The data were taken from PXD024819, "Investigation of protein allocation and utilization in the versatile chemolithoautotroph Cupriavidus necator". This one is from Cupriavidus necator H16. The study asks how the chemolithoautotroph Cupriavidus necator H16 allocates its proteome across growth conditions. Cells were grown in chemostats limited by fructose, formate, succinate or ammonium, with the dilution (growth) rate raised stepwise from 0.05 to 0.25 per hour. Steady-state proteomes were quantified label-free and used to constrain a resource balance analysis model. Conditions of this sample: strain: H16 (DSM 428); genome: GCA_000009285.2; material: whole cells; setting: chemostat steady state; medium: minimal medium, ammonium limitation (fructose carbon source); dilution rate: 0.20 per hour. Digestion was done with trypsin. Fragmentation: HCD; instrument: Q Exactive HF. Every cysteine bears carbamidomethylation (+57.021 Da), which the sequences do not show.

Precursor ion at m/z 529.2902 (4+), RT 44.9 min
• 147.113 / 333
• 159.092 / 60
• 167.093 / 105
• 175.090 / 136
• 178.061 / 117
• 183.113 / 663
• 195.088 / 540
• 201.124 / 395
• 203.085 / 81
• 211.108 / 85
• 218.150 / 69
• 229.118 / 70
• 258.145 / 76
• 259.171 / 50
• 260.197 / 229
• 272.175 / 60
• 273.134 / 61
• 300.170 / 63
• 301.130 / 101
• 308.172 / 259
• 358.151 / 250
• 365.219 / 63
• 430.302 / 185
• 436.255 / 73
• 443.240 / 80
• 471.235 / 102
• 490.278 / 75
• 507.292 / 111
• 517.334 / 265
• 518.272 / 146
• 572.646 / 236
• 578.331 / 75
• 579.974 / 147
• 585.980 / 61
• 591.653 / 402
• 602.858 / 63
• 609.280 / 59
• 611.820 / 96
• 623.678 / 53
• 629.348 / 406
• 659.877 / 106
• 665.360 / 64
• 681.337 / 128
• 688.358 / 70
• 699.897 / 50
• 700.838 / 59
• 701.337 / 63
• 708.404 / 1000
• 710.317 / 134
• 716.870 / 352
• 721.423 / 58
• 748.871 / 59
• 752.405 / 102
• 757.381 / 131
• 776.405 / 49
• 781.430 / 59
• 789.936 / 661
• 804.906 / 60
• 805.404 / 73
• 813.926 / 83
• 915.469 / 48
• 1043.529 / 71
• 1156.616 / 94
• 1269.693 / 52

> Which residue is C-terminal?
Lysine, K.

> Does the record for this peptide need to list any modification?
The answer is no.

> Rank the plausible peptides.
EVLGHYPNVRVEGFSGLLK (confidence 99%)

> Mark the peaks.
147.113,y1
167.093,GH-CO internal
195.088,GH internal
201.124,a2
211.108,b2-H2O
229.118,b2
258.145,SGL internal
259.171,y5++
260.197,y2
273.134,HY-CO internal
301.130,HY internal
308.172,LGH internal
358.151,GHY internal
430.302,y4
471.235,LGHY internal
517.334,y5
518.272,b5-H2O
572.646,y15+++
591.653,y16+++
602.858,y11++
629.348,y17+++
659.877,y12++
681.337,b6-H2O
688.358,b12-H2O++
699.897,y13-NH3++
708.404,y13++
716.870,b13-H2O++
721.423,y7
789.936,y14++

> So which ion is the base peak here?
m/z 708.404, ion y13++, the last 13 residues (PNVRVEGFSGLLK), charge 2+.

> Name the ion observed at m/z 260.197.
m/z 260.197: y2, the last 2 residues (LK), charge 1+.

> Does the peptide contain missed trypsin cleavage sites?
The sequence shows 1: after R10.

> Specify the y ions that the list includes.
y1, y2, y4, y5, y7, y11, y12, y13, y14, y15, y16 and y17.